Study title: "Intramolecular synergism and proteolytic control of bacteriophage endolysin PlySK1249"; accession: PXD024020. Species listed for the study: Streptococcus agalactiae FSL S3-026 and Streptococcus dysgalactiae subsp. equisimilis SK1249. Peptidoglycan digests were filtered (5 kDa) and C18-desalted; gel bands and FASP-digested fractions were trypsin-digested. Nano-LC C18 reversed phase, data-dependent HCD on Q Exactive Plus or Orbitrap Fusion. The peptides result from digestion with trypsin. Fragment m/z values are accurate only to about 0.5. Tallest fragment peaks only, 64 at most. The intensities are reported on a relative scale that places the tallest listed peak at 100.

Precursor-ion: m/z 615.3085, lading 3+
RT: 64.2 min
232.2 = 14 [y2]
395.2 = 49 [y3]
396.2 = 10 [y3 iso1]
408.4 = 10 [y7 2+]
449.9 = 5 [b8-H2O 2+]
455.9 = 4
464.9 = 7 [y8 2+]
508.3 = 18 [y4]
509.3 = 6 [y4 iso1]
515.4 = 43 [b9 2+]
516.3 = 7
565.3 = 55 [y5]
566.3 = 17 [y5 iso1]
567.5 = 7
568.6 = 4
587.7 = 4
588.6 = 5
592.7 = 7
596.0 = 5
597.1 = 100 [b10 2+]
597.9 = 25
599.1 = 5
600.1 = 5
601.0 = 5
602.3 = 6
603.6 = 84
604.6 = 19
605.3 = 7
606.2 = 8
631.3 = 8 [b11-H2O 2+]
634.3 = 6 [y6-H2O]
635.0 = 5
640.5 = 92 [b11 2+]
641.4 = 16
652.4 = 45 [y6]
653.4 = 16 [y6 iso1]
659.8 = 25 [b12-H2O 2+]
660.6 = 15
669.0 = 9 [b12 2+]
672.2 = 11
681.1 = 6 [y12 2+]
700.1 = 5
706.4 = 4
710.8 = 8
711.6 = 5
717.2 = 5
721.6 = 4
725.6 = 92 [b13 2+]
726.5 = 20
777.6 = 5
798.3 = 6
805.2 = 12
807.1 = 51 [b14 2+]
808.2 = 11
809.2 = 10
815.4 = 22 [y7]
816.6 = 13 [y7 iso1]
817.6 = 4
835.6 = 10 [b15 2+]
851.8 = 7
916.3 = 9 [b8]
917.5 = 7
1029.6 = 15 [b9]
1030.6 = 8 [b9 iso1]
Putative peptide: QEIIDTSELYSGIYGR
Certainty: firm
Could also be: none in contention
Modified residues: none; Error: +2.0 ppm; Bonds covered: 9 of 15; Observed mass: 1842.904 Da; Stretches of unproven order: Q1-I4, D5-E8